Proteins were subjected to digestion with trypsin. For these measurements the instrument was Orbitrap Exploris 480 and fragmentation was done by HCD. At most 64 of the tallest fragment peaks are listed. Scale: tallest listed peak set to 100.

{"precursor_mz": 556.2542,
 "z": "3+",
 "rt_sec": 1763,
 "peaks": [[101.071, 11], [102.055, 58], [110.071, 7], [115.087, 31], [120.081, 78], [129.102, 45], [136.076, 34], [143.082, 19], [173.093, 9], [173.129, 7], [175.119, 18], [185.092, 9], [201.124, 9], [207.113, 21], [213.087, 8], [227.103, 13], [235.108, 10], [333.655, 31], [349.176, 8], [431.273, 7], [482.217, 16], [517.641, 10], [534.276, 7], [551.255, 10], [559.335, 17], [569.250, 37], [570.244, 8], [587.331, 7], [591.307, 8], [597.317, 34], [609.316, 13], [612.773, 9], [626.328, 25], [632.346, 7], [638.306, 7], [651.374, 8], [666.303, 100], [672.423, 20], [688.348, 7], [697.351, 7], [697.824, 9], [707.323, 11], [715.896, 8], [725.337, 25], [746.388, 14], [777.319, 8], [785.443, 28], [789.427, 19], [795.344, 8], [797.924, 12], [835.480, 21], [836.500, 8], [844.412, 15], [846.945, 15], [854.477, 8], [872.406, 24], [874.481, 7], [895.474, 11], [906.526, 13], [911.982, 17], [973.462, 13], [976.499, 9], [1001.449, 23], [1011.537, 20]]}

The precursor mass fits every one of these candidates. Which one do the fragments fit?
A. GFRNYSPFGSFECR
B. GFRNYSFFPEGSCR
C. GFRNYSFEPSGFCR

Final answer: C, GFRNYSFEPSGFCR. Counting the matched b and y ions gives 3 for A, 5 for B and 10 for C.

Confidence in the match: 99%
Matched peaks: E immonium = 102.055, F immonium = 120.081, Y immonium = 136.076, y1+ = 175.119, y6++ = 333.655, y4+ = 482.217, y5+ = 569.250, b11-H2O++ = 612.773, b5+ = 638.306, y6+ = 666.303, b6-H2O+ = 707.323, b6+ = 725.337, y7+ = 795.344, a7+ = 844.412, b7+ = 872.406, b8+ = 1001.449